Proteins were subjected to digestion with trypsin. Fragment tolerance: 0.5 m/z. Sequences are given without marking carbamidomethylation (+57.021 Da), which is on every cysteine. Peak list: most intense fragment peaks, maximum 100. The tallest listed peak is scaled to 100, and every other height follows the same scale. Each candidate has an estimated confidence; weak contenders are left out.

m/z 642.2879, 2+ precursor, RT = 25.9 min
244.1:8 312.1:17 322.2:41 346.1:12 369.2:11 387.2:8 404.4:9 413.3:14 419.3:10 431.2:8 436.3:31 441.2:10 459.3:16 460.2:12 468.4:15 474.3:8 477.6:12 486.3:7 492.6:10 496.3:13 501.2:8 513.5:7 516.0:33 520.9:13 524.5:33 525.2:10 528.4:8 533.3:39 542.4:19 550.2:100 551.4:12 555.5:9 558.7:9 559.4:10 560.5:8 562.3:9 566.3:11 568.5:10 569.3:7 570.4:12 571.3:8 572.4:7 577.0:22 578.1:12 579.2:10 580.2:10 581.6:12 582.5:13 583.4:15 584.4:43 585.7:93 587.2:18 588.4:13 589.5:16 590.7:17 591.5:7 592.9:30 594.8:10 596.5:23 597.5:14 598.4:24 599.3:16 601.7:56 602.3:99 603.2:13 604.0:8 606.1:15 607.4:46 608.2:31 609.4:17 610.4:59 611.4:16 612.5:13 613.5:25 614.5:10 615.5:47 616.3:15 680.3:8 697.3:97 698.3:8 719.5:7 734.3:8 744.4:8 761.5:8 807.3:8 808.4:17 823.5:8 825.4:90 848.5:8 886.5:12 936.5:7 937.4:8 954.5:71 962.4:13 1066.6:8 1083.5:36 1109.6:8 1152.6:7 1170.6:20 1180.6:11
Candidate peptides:
1. ITEDQM[+15.9949]NNFR - very likely, 85%
2. ITDEQM[+15.9949]NNFR - long shot, 15%
PTMs: oxidation on M6
Annotated peaks, assuming the first: y4 at 550.2, y5 at 697.3, y9++ at 585.7, y6 at 825.4, y2 at 322.2, y3 at 436.3, y9 at 1170.6, b5 at 587.2, b4 at 459.3, y6++ at 413.3, b8 at 962.4, y3-NH3 at 419.3, b4-H2O at 441.2, y5-NH3 at 680.3, b6 at 734.3, y5 isotope at 698.3, b7 at 848.5, a4 at 431.2, b9 at 1109.6, y9-H2O at 1152.6